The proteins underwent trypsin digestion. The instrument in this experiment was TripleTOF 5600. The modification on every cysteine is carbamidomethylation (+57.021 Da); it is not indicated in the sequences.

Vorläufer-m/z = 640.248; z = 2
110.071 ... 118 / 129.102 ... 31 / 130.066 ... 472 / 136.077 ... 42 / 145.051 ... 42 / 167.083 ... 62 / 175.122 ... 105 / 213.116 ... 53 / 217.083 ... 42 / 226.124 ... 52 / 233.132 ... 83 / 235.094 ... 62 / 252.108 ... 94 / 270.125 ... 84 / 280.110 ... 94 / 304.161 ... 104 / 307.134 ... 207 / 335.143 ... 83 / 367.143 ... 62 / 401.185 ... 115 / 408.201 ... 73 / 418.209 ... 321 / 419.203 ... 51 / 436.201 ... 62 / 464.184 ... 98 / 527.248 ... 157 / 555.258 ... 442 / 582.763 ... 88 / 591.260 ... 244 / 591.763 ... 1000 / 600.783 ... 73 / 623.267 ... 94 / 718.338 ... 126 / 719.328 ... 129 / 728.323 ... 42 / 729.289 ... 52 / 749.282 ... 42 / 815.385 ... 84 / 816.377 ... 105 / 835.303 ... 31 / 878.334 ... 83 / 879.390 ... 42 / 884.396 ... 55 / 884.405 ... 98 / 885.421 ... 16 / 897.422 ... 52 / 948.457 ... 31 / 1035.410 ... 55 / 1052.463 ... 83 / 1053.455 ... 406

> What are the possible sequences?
{"[Gln->pyro-Glu]-QWS[Phospho]PYHNER": "very high, 99%"}

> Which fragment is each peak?
110.071 immonium H; 136.077 immonium Y; 175.122 y1; 270.125 a2; 280.110 b2-18; 304.161 y2; 367.143 b3-98; 401.185 y3-17; 408.201 y6(2+); 418.209 y3; 464.184 b4-98; 555.258 y4; 591.260 parent-98(2+); 718.338 y5; 815.385 y6; 884.405 y7-98

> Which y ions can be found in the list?
y1, y2, y3, y4, y5 and y6.

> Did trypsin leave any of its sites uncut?
The peptide contains none.

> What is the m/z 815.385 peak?
The peak at m/z 815.385 is the ion y6, which here means the last 6 residues (PYHNER), charge 1+.